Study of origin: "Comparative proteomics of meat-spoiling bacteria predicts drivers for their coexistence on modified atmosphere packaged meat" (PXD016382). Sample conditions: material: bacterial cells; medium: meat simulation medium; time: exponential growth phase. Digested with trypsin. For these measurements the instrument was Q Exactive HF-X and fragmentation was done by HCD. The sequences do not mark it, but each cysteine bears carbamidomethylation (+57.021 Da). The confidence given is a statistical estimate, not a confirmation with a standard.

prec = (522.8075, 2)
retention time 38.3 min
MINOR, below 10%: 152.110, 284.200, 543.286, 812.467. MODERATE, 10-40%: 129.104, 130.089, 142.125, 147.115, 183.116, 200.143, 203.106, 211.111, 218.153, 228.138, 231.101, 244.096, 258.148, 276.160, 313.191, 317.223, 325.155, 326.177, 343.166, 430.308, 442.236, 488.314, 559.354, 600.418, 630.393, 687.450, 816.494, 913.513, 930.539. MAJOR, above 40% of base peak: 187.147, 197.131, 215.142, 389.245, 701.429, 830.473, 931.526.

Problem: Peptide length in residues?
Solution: It has 10 residues.

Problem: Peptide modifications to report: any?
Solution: No, none.

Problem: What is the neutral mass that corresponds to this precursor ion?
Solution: Result 1043.600 Da; calc: (m/z − 1.00728) × 2.

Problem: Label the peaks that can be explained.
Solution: 147.115 y1 +K; 276.160 y2 +E; 389.245 y3 +L; 488.314 y4 +V; 559.354 y5 +A; 630.393 y6 +A; 701.429 y7 +A; 830.473 y8 +E; 931.526 y9 +T; 215.142 b2 +IT; 129.104 y1-H2O; 130.089 y1-NH3; 258.148 y2-H2O; 812.467 y8-H2O; 913.513 y9-H2O; 197.131 b2-H2O; 326.177 b3-H2O; 187.147 a2; 203.106 internal TE-CO; 231.101 internal TE; 284.200 internal AVL; 313.191 internal AAAV; 343.166 internal EAAA

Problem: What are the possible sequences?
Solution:
* ITEAAAVLEK | 0.99
Apparently also in the isolation window: INESGIIVAK (2+), giving 218.153 y2; 228.138 b2; 317.223 y3; 430.308 y4; 600.418 y6; 687.450 y7; 816.494 y8; 930.539 y9